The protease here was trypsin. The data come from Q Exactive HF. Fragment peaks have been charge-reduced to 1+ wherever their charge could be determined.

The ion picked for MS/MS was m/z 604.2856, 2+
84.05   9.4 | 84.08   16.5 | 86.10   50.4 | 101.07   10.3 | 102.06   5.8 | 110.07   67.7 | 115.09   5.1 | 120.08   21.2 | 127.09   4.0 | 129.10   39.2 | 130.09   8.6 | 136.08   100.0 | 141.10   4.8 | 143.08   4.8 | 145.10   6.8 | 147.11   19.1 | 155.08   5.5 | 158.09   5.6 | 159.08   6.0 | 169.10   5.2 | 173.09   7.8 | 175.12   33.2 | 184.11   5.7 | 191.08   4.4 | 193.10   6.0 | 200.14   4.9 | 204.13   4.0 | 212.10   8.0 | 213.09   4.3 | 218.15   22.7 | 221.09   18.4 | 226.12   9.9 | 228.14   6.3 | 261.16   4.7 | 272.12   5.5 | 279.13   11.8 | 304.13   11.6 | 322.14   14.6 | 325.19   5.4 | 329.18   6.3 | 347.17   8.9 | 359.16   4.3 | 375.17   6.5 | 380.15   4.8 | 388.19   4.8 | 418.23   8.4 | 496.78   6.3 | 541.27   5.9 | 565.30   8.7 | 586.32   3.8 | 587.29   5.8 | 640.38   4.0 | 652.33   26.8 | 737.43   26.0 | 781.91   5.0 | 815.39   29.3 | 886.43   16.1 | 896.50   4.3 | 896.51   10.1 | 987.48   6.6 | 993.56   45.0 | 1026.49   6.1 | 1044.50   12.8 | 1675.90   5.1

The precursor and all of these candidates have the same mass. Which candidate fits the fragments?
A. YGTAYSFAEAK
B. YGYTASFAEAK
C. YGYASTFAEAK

Candidate A. Matched b and y fragment ions: 11 for A, 8 for B and 7 for C.

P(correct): 99%
Fragment ions: 136.08 [immonium Y] | 129.10 [y1-H2O] | 815.39 [y7] | 652.33 [y6] | 218.15 [y2] | 120.08 [immonium F] | 147.11 [y1] | 221.09 [b2] | 84.08 [immonium K-NH3] | 886.43 [y8] | 322.14 [b3] | 1044.50 [y10] | 304.13 [b3-H2O] | 84.05 [immonium E-H2O] | 565.30 [y5] | 130.09 [y1-NH3] | 418.23 [y4] | 173.09 [int TA] | 145.10 [int TA-CO] | 987.48 [y9] | 375.17 [b4-H2O] | 329.18 [y3-H2O] | 1026.49 [y10-H2O] | 193.10 [a2] | 159.08 [int GT] | 102.06 [immonium E] | 155.08 [int TA-H2O] | 272.12 [int AEA] | 200.14 [y2-H2O]